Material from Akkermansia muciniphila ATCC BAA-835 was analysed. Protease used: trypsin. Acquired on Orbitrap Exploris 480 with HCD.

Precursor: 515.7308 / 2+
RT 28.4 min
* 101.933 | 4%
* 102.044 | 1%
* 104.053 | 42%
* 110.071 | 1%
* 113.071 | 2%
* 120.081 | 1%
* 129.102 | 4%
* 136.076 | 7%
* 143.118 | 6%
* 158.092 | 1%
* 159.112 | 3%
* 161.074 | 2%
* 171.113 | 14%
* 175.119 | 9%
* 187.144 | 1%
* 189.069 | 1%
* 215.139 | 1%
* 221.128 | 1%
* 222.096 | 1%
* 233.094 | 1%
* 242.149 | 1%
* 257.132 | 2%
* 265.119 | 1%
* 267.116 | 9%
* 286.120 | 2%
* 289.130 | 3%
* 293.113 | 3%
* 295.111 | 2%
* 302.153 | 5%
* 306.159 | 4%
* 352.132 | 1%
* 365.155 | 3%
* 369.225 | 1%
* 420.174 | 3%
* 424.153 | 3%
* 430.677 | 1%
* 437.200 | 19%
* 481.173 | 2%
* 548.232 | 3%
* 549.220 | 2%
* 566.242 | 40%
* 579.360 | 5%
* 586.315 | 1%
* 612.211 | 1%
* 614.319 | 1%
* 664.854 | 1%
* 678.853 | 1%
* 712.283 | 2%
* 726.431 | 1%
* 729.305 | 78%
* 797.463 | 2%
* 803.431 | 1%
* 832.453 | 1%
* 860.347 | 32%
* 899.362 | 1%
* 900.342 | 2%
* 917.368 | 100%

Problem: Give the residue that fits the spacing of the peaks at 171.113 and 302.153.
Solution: The step is 131.040; methionine (M) has residue mass 131.040 and matches it.

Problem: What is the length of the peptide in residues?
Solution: Peptide length = 8 residues.

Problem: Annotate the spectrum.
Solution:
175.119  y1 +R
306.159  y2 +M
437.200  y3 +M
566.242  y4 +E
729.305  y5 +Y
365.155  y5(2+)
860.347  y6 +M
430.677  y6(2+)
917.368  y7 +G
171.113  b2 +LG
302.153  b3 +M
158.092  y1-17
289.130  y2-17
420.174  y3-17
548.232  y4-18
549.220  y4-17
712.283  y5-17
899.362  y7-18
900.342  y7-17
143.118  a2
161.074  GM-28 internal
189.069  GM internal
265.119  YE-28 internal
267.116  MY-28 internal
293.113  YE internal
295.111  MY internal
352.132  GMY internal
424.153  MYE internal
481.173  GMYE internal
104.053  imm. M
136.076  imm. Y

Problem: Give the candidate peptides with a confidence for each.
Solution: LGMYEMMR (confidence 0.99)

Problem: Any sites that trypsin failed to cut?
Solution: None were missed.